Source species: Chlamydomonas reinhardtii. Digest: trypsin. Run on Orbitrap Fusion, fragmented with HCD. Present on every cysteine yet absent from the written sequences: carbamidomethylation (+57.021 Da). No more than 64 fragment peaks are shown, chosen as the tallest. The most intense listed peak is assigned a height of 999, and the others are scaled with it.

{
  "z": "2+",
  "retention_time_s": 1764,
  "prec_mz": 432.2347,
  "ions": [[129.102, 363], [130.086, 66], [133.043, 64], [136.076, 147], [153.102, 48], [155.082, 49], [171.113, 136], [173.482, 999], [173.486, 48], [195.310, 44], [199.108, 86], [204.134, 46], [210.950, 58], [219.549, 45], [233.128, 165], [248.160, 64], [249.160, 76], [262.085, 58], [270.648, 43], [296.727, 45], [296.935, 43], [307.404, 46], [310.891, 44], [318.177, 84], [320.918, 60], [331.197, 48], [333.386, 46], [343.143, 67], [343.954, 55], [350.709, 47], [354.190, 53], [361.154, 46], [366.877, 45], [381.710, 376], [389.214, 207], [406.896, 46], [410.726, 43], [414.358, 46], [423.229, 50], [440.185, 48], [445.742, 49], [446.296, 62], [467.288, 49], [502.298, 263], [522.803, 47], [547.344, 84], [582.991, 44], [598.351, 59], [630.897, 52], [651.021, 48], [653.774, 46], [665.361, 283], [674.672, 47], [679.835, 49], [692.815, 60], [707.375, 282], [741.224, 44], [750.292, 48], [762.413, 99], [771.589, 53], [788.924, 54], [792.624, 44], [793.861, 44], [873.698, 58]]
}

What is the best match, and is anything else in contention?
* TPYLANGK, 99%

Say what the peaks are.
129.102  y1-H2O
130.086  y1-NH3
136.076  immonium Y
171.113  a2
199.108  b2
204.134  y2
318.177  y3
381.710  y7^2
389.214  y4
423.229  precursor-H2O^2
502.298  y5
665.361  y6
762.413  y7

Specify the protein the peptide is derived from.
4-hydroxy-tetrahydrodipicolinate synthase (CHLRE_02g107300v5, A0A2K3E2N0), residues 59 to 66; number of other genes with the same peptide: 1.

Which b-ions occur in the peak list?
b2.

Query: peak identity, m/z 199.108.
The ion observed at m/z 199.108 is b2. It represents the first 2 residues (TP), charge 1+.